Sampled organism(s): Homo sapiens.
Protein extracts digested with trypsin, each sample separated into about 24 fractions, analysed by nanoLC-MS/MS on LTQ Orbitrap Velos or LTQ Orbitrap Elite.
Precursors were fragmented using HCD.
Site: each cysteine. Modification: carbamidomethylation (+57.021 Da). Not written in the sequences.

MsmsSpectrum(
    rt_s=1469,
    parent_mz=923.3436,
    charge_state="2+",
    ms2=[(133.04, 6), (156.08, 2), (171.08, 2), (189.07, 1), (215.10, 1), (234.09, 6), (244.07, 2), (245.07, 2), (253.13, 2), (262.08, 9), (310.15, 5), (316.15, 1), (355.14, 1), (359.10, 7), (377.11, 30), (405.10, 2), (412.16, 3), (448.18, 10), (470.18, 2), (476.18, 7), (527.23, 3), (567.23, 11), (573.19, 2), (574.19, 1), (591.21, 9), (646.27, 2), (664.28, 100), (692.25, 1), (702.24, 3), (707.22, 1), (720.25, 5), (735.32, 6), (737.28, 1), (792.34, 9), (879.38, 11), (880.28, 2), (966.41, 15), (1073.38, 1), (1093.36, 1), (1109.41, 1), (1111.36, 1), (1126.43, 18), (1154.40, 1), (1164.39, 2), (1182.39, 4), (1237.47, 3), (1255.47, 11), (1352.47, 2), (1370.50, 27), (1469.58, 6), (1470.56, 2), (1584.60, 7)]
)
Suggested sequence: CTDVDECSSGAPPCGPH
Posterior probability: 0.99
Calculated mass: 1844.6764 Da
Bond coverage: 15 of 16
Organism: Homo sapiens
Stretches of unproven order: C1-T2
Fragment ions:
156.08 → y1+
253.13 → y2+
310.15 → y3+
470.18 → y4+
567.23 → y5+
664.28 → y6+
735.32 → y7+
792.34 → y8+
879.38 → y9+
966.41 → y10+
1126.43 → y11+
1255.47 → y12+
1370.50 → y13+
1469.58 → y14+
1584.60 → y15+
262.08 → b2+
377.11 → b3+
476.18 → b4+
591.21 → b5+
720.25 → b6+
880.28 → b7+
1111.36 → b10+
1182.39 → b11+
1237.47 → y12-H2O+
244.07 → b2-H2O+
359.10 → b3-H2O+
573.19 → b5-H2O+
702.24 → b6-H2O+
1093.36 → b10-H2O+
1164.39 → b11-H2O+
133.04 → a1+
234.09 → a2+
448.18 → a4+
692.25 → a6+
1154.40 → a11+
215.10 → internal DV
245.07 → internal DE
316.15 → internal TDV
355.14 → internal PPC
405.10 → internal DEC
412.16 → internal PPCG